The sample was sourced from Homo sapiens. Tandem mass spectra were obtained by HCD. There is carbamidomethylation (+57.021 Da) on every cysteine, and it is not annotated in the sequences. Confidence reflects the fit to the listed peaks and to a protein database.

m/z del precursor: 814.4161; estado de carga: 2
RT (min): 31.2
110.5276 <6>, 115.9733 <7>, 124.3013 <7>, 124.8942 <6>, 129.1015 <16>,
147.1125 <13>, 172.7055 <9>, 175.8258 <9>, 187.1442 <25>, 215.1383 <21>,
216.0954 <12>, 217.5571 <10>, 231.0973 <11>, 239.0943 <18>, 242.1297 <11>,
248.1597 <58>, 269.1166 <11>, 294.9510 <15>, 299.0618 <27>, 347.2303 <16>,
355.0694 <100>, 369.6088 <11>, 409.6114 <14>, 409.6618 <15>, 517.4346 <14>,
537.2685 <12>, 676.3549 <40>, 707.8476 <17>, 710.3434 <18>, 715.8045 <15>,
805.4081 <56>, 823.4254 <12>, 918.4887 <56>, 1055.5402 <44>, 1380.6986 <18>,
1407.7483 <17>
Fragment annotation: 129.1015 [y1-H2O] | 147.1125 [y1] | 187.1442 [a2] | 215.1383 [b2] | 216.0954 [int(SQ)] | 231.0973 [int(TE)] | 248.1597 [y2] | 347.2303 [y3] | 676.3549 [y6] | 710.3434 [b6] | 805.4081 [y7] | 823.4254 [b7] | 918.4887 [y8] | 1055.5402 [y9] | 1380.6986 [b12]
Proposed peptides: {"TLTEQHLESQNVTK": "99%"}
PTMs: none
Cleavages seen: 8 of 13
Source protein: Protein Smaug homolog 2 (SAMD4B, Q5PRF9)
Residues: 330-343
Observed mass: 1626.818 Da